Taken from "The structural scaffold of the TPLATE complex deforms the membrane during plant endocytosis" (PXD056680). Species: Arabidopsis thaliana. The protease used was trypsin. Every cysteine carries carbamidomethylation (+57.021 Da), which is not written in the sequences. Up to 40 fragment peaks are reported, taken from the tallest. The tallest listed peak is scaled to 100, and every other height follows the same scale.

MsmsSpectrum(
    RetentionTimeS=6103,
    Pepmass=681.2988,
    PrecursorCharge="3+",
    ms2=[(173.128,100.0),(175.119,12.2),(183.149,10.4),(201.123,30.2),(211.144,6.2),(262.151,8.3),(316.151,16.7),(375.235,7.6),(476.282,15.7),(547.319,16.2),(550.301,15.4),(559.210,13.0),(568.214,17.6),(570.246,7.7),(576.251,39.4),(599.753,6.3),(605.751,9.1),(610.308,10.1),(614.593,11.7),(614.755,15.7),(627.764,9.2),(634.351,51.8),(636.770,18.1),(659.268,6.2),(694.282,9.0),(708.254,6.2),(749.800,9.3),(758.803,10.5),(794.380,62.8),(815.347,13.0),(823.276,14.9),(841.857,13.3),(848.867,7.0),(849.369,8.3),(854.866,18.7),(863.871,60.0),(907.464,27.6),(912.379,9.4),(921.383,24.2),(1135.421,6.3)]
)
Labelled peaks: y1 +R 175.12, y2 +S 262.15, y3 +L 375.24, y4 +T 476.28, y5 +A 547.32, y6 +S 634.35, y7 +C 794.38, y8 +L 907.46, y11^2 +PSQ 610.31, y12^2 +D[Cation:Fe] 694.28, y13^2 +E 758.80, y14^2 +L 815.35, y15^2 +P 863.87, y15^3 576.25, y16^2 +D 921.38, y16^3 614.59, b2 +SI 201.12, b3 +D 316.15, b7 823.28, b10 +PSQ 1135.42, y13-18^2 749.80, y15-18^2 854.87, y16-18^2 912.38, a2 173.13, PL-28 internal 183.15, PL internal 211.14
Rank 1: SIDPLEDPSQLCSATLSR plus an iron(III) ion in place of three protons (+52.911 Da), site not determined
Chance of being right: 90%
Lower-ranked matches: n/a
Precursor neutral mass: 2040.875 Da